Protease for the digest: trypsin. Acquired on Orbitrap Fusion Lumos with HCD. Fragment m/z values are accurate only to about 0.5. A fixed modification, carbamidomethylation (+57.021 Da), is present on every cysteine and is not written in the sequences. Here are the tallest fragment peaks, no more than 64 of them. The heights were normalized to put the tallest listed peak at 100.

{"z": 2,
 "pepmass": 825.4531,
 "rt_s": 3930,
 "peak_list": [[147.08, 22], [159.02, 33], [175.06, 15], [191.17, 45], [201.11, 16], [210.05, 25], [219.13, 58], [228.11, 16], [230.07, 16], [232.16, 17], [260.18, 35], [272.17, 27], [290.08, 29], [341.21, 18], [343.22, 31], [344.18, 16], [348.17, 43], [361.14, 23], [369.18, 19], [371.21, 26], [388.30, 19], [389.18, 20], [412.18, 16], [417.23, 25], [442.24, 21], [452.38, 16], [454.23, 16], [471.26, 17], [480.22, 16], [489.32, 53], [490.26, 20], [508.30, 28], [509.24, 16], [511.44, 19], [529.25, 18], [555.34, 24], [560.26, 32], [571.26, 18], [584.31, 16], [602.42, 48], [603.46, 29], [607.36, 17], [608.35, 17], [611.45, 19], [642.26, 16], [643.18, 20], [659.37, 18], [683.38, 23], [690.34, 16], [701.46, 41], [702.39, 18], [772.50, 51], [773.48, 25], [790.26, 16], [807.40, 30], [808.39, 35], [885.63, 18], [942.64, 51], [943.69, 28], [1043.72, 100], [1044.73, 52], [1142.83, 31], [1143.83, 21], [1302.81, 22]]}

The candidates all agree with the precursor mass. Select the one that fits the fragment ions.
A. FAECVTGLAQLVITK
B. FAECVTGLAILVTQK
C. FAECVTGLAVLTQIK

Answer: C
Ion types: b and y; matched: 13 for A, 12 for B and 16 for C.

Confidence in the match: almost certain, 99%
Marked peaks: 147.08 = y_1, 191.17 = a_2, 201.11 = b_2-H2O, 219.13 = b_2, 260.18 = y_2, 348.17 = b_3, 371.21 = y_3-NH3, 388.30 = y_3, 471.26 = y_4-H2O, 480.22 = a_4, 489.32 = y_4, 508.30 = b_4, 602.42 = y_5, 607.36 = b_5, 690.34 = b_6-H2O, 701.46 = y_6, 702.39 = y_6 isotope, 772.50 = y_7, 773.48 = y_7 isotope, 885.63 = y_8, 942.64 = y_9, 943.69 = y_9 isotope, 1043.72 = y_10, 1044.73 = y_10 isotope, 1142.83 = y_11, 1143.83 = y_11 isotope, 1302.81 = y_12